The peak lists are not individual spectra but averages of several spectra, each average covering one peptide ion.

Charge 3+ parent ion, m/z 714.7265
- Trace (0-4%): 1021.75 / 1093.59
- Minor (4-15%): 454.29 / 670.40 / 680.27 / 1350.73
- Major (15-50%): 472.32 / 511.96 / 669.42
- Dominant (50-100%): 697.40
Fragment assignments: y9++ at 511.96, b4 at 472.32, b6 +PQ at 697.40, b4-H2O at 454.29, b6-NH3 at 680.27, a6 at 669.42
Putative peptide: RDVTPQPPQTPQAL[+6.0201]LEFAK, probability 0.60

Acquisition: Organism: Escherichia coli. The experiment used HCD for fragmentation. Low-resolution MS/MS; allow 0.5 m/z on fragment masses.